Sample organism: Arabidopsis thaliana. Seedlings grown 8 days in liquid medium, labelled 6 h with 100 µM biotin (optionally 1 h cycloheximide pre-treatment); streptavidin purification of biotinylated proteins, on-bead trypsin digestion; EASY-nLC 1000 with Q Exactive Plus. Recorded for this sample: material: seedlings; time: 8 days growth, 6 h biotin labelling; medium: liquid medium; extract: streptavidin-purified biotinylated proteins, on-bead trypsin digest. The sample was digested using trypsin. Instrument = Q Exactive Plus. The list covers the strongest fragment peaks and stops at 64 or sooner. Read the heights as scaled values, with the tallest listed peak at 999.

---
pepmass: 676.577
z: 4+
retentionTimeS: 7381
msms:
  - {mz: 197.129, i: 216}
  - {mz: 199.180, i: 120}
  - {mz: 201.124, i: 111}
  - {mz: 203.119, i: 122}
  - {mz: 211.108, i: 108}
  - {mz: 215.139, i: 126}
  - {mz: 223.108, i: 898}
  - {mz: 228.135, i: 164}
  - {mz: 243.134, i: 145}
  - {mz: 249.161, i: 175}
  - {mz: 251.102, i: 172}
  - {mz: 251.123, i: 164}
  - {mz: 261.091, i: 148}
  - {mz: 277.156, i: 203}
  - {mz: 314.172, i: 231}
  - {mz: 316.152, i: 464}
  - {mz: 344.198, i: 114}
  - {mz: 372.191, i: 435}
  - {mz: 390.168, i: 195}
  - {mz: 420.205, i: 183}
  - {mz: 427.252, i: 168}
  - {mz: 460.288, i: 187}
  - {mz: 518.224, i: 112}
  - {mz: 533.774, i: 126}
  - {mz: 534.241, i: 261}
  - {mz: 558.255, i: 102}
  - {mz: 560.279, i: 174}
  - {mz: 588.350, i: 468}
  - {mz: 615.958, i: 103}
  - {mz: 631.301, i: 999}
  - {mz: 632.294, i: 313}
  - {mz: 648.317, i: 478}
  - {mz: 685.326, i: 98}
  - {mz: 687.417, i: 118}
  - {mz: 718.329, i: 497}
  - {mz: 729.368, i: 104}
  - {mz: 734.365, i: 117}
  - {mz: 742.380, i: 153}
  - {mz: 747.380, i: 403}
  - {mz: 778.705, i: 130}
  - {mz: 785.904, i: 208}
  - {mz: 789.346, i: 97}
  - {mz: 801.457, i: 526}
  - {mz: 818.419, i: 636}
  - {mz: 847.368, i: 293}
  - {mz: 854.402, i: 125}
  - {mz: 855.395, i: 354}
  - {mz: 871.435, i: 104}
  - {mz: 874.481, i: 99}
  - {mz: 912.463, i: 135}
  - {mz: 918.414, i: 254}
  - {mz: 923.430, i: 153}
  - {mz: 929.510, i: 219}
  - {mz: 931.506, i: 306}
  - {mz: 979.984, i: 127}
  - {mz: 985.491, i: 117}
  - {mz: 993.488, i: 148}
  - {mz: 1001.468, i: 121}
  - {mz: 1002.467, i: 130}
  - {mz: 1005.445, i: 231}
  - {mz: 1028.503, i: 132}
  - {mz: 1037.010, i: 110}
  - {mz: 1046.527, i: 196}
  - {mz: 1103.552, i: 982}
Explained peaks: 420.21 is y3, 534.24 is y4, 631.30 is y5, 316.15 is y5++, 718.33 is y6, 847.37 is y7, 918.41 is y8, 1005.45 is y9, 923.43 is y16++, 615.96 is y16+++, 979.98 is y17++, 734.37 is y19+++, 372.19 is b3, 785.90 is b13++, 993.49 is b17++, 1037.01 is b18++, 558.26 is y10-H2O++, 1028.50 is b18-NH3++, 197.13 is a2, 344.20 is a3
Shortlist:
- [Gln->pyro-Glu]-QLFMELLHQRPGHQSAESPNMNR: very high, 99%
Modifications: cyclisation to pyroglutamate on the N-terminus | Monoisotopic mass: 2702.2806 Da | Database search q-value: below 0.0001 | Observed mass: 2702.279 Da | Residues the ladder does not order: Q1-F3, E5-L6, H8-H13, M21-R23
Probably mixed in: SYGDLAVFYYR, charge 2, m/z 677.33; its peaks: 251.10 is b2, 648.32 is y4, 747.38 is y5, 818.42 is y6, 931.51 is y7, 1103.55 is y9